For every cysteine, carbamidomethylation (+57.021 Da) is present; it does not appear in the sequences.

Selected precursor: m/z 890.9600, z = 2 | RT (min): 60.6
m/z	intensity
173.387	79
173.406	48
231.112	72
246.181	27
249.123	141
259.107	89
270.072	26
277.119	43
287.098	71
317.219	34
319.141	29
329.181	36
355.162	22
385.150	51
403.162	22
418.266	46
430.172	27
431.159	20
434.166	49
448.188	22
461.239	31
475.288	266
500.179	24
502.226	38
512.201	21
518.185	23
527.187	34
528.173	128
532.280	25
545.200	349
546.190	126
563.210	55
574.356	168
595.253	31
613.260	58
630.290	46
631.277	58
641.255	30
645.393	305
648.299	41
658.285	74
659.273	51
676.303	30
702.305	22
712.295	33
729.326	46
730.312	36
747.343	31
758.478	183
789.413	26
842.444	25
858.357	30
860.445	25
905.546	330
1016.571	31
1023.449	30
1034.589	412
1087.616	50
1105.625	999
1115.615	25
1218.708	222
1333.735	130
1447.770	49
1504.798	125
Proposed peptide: EFGNDIAEFIAVGTAVK - 99%
Modifications: none; Share of listed intensity explained: 79%; Bonds covered: 14 of 16; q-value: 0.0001; Source protein: Heavy metal-binding domain-containing protein (FEAC_28580, A0A0D8FQK1)
What each peak is: 246.181 = y(2); 317.219 = y(3); 418.266 = y(4); 475.288 = y(5); 574.356 = y(6); 645.393 = y(7); 758.478 = y(8); 905.546 = y(9); 1034.589 = y(10); 1105.625 = y(11); 1218.708 = y(12); 1333.735 = y(13); 1447.770 = y(14); 1504.798 = y(15); 277.119 = b(2); 448.188 = b(4); 563.210 = b(5); 1023.449 = b(9); 1016.571 = y(10)-H2O; 1087.616 = y(11)-H2O; 259.107 = b(2)-H2O; 430.172 = b(4)-H2O; 431.159 = b(4)-NH3; 545.200 = b(5)-H2O; 658.285 = b(6)-H2O; 659.273 = b(6)-NH3; 729.326 = b(7)-H2O; 730.312 = b(7)-NH3; 858.357 = b(8)-H2O; 249.123 = a(2); 287.098 = int(GND); 319.141 = int(FGN); 329.181 = int(AVGT); 434.166 = int(FGND); 461.239 = int(IAEF)

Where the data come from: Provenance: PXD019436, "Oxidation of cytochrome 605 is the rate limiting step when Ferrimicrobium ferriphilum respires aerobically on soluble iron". Sample origin: Ferrimicrobium acidiphilum DSM 19497. The sample: run type: fraction series; strain: DSM 19497; material: cells; fraction: basic reverse phase fraction 12. The digestion used trypsin. Mass spectrometer Orbitrap Fusion, fragmentation HCD.